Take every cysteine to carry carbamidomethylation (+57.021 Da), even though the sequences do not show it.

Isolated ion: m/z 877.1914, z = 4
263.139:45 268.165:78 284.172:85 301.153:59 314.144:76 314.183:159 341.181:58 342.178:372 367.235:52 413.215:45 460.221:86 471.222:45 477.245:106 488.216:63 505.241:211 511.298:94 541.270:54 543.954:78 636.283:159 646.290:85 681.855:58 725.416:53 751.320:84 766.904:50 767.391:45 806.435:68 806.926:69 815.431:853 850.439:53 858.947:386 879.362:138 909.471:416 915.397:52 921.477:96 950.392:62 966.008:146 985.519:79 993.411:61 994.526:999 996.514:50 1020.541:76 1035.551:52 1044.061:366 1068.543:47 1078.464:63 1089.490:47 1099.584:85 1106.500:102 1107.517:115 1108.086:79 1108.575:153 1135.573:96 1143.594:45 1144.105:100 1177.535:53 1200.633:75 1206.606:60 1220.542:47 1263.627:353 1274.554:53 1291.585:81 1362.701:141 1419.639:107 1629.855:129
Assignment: GGQVYMDGANLNAQVGLTSPGLVGADVCHINLHK
Assignment confidence: 99%
PTMs: only the fixed ones; Chemical formula: C150H241N45O48S2; Monoisotopic mass: 3504.7242 Da; Precursor mass error: +3.5 ppm; Backbone bonds with an ion: 24 of 33; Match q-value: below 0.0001; Source protein: Glycine dehydrogenase (decarboxylating) (gcvP, Q1D7X2); Neutral mass: 3504.736 Da; Order not shown by the fragments: G1-V4, G8-A9, G21-L22, C28-I30, N31-L32, H33-K34
Annotated peaks: 263.139 internal-VY | 268.165 internal-PGL | 284.172 y2+ | 314.144 internal-NAQ | 314.183 a4+ | 342.178 b4+ | 367.235 internal-PGLV | 413.215 internal-ANLN | 477.245 a5+ | 488.216 b5-NH3+ | 505.241 b5+ | 511.298 y4+ | 543.954 y15+++ | 636.283 b6+ | 681.855 y12++ | 751.320 b7+ | 766.904 y14++ | 806.435 y15-H2O++ | 806.926 y15-NH3++ | 815.431 y15++ | 850.439 y16-NH3++ | 858.947 y16++ | 879.362 b9+ | 909.471 y17++ | 921.477 y7+ | 966.008 y18++ | 985.519 y19-H2O++ | 993.411 b10+ | 994.526 y19++ | 1020.541 y8+ | 1035.551 y20-NH3++ | 1044.061 y20++ | 1099.584 y21-NH3++ | 1106.500 b11+ | 1108.086 y21++ | 1135.573 y9+ | 1143.594 y22++ | 1144.105 y22++ iso1 | 1200.633 y23++ | 1206.606 y10+ | 1220.542 b12+ | 1263.627 y11+ | 1274.554 b13-NH3+ | 1291.585 b13+ | 1362.701 y12+ | 1419.639 b14+ | 1629.855 y15+

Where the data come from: The material is from Myxococcus xanthus DK 1622. Conditions of this sample: strain: DK1622 background; material: cells. Digestion of the proteins employed trypsin. Spectra were recorded on Orbitrap Exploris 480 using HCD fragmentation.